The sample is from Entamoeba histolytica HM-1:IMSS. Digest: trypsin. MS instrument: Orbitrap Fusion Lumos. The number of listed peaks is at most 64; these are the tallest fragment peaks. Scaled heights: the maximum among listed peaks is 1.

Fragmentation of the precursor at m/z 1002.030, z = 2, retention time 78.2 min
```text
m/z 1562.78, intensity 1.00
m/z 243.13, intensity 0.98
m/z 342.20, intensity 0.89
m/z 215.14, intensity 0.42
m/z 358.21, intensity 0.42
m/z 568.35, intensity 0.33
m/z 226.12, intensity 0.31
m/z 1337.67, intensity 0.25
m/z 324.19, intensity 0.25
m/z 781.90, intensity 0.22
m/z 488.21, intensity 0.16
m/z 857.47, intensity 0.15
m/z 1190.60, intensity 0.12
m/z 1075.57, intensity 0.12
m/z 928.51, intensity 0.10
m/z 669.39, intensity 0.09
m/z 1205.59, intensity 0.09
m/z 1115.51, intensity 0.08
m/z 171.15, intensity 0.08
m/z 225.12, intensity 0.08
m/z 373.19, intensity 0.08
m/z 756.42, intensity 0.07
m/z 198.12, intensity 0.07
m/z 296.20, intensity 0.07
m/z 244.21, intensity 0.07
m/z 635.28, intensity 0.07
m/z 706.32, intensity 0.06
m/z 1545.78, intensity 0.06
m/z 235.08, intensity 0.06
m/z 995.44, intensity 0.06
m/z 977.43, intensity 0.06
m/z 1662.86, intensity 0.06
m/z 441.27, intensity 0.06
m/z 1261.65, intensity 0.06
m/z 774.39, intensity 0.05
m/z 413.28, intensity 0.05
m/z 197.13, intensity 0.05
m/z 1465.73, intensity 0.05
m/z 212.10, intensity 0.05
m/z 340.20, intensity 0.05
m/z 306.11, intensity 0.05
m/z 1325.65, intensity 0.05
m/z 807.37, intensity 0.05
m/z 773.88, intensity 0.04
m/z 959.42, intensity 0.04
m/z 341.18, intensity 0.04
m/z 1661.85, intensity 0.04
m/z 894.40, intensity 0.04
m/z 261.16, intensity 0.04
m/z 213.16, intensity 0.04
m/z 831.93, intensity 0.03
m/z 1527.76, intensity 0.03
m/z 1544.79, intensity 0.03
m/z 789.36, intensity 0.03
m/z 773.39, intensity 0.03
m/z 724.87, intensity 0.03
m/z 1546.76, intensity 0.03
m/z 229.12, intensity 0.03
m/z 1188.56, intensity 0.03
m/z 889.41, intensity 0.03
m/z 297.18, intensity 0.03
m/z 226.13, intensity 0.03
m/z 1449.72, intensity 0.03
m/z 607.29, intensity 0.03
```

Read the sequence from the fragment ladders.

Charge 2+ and m/z 1002.030 put the neutral mass of the precursor at 2002.045 Da.

y fragments, read from the C-terminus, starting with one water and one proton (19.018):
y2 261.16: +242.14 = possibly E + L/I, or K + N
y3 358.21: +97.05 = P
y5 568.35: +210.14 = possibly L/I + P
y6 669.39: +101.04 = T
y7 756.42: +87.03 = S
y8 857.47: +101.05 = T
y9 928.51: +71.04 = A
y10 1075.57: +147.06 = F
y11 1190.60: +115.03 = D
y12 1337.67: +147.07 = F
y13 1465.73: +128.06 = Q
y14 1562.78: +97.05 = P
y15 1661.85: +99.07 = V
Spacing between the final y ion and MH+: 341.20 = an open gap

b fragments, read from the N-terminus, starting with one proton (1.007):
b2 243.13: +242.12 = possibly E + L/I, or K + N
b3 342.20: +99.07 = V
b4 441.27: +99.07 = V

Reading, N- to C-terminus: <gap 242.12>VVPQFDFATST<gap 210.14>P<gap 242.14> (unresolved stretches are given as masses).

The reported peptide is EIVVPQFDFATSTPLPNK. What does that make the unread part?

EI weighs 242.127, for the gap of 242.12.
PL weighs 210.137, for the gap of 210.14.
NK weighs 242.138, for the gap of 242.14.
Whole peptide: calculated 2002.041 Da, measured 2002.045.

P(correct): 99%
Peaks accounted for: int VP = 197.13 | int PQ-CO = 198.12 | int PN = 212.10 | int IV = 213.16 | a2 = 215.14 | b2-H2O = 225.12 | int PQ = 226.12 | b2 = 243.13 | y2 = 261.16 | int VVP = 296.20 | b3-H2O = 324.19 | y3-H2O = 340.20 | y3-NH3 = 341.18 | b3 = 342.20 | y3 = 358.21 | int PQF = 373.19 | a4 = 413.28 | b4 = 441.27 | int PQFD = 488.21 | y5 = 568.35 | int PQFDF = 635.28 | y6 = 669.39 | int PQFDFA = 706.32 | y7 = 756.42 | y14-NH3^2 = 773.39 | y14-NH3^2 M+1 = 773.88 | y14-NH3^2 M+2 = 774.39 | y14^2 = 781.90 | y8 = 857.47 | y9 = 928.51 | y10 = 1075.57 | y11 = 1190.60 | y12 = 1337.67 | y13 = 1465.73 | y14-H2O = 1544.79 | y14 = 1562.78 | y15 = 1661.85 | y15 M+1 = 1662.86